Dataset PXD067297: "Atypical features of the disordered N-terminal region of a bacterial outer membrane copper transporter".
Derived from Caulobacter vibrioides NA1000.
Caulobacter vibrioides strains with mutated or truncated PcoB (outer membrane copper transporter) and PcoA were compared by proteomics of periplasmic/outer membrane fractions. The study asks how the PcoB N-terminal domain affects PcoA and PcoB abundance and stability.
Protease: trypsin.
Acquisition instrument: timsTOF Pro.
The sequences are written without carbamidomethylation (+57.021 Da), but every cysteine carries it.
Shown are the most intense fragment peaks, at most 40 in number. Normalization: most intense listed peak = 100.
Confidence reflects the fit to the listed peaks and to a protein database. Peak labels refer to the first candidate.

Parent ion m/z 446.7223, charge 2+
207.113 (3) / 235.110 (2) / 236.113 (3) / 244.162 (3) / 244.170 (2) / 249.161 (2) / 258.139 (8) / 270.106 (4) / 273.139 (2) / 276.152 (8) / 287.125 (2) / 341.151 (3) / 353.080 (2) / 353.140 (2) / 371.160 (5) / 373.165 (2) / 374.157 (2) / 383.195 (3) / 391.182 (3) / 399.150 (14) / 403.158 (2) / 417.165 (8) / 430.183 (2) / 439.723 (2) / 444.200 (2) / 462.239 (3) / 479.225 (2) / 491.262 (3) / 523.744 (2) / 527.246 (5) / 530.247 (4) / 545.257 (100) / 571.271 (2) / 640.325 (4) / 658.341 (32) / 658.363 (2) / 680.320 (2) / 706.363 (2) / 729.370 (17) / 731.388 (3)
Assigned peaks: 276.15 is y2 +EK; 391.18 is y3 +D; 545.26 is y5 +PG; 658.34 is y6 +L; 729.37 is y7 +A; 235.11 is b2 +YA; 373.17 is y3-H2O; 374.16 is y3-NH3; 527.25 is y5-H2O; 640.33 is y6-H2O; 207.11 is a2; 270.11 is int(PGD); 383.20 is int(LPGD); 399.15 is int(PGDE)
Suggested sequence: YALPGDEK
Match confidence: very strong
Not ruled out: none
PTMs: none
Theoretical neutral mass: 891.4338 Da
Error: -4.2 ppm
Explained intensity: 73%
Bond coverage: 5 of 7
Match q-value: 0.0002
Protein: NADH-quinone oxidoreductase subunit C (nuoC, Q9A6X2)
Location: 188-195
Organism: Caulobacter vibrioides
Precursor neutral mass: 891.430 Da
Residues the ladder does not order: P4-G5, E7-K8